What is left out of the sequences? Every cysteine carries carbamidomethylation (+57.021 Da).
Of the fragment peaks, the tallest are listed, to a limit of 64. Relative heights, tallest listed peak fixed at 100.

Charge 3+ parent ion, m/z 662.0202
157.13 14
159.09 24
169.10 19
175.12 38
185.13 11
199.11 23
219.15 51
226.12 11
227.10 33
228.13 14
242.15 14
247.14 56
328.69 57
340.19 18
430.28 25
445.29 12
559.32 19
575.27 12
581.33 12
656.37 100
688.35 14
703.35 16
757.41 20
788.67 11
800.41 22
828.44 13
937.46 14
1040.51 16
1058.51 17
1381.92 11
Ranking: {"FVVPELLQDDATPEALAR": "high"}
Theoretical neutral mass: 1983.0313 Da
Bonds covered: 8 of 17
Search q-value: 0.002
Protein: Lipid-A-disaccharide synthase (lpxB, Q1LNE5)
Protein's organism: Cupriavidus metallidurans
Precursor neutral mass: 1983.039 Da
Residues whose order the peaks leave open: F1-V2, V3-Q8, A15-A17
Assignments: 175.12 is y1 +R, 430.28 is y4 +ALA, 559.32 is y5 +E, 656.37 is y6 +P, 328.69 is y6++, 757.41 is y7 +T, 828.44 is y8 +A, 1058.51 is y10 +DD, 247.14 is b2 +FV, 1040.51 is y10-H2O, 219.15 is a2, 157.13 is internal AL-CO, 185.13 is internal AL, 199.11 is internal TP, 227.10 is internal PE, 242.15 is internal LQ, 340.19 is internal PEL

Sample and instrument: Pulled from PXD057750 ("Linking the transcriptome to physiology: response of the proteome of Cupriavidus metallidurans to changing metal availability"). The sample was obtained from Cupriavidus metallidurans CH34. Conditions of this sample: medium: Tris-buffered mineral salt medium with sodium gluconate. The sample was digested using trypsin. Precursors were fragmented using HCD; instrument: Orbitrap Exploris 480.